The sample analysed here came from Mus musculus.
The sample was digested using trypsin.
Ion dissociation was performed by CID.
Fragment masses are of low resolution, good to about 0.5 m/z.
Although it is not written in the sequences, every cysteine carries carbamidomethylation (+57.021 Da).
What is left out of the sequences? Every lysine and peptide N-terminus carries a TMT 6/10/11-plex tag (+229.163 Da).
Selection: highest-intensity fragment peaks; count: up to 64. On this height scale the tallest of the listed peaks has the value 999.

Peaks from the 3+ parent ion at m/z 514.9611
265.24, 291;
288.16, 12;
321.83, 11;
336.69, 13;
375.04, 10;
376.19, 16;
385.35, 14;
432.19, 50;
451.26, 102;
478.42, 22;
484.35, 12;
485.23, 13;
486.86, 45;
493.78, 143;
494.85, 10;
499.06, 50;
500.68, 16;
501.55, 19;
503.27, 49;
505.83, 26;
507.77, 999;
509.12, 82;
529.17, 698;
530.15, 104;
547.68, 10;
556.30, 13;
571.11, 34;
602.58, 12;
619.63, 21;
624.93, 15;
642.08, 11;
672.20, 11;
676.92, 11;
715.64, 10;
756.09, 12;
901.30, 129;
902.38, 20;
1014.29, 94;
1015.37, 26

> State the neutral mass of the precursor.
In daltons, 1541.861, from (m/z − 1.00728) × 3.

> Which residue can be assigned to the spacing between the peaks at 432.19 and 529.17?
The spacing comes out at 96.98. That corresponds to proline (P), residue mass 97.05.

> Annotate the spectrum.
y4 = 432.19, y5 = 529.17, y5^2+ = 265.24, y9^2+ = 486.86, b3 = 571.11, b6 = 901.30, b6^2+ = 451.26, b7 = 1014.29, b7^2+ = 507.77, precursor-H2O^3+ = 509.12, y5 M+1 = 530.15, b6 M+1 = 902.38, b7 M+1 = 1015.37

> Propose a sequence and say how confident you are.
EVITDNLPGSIR 0.99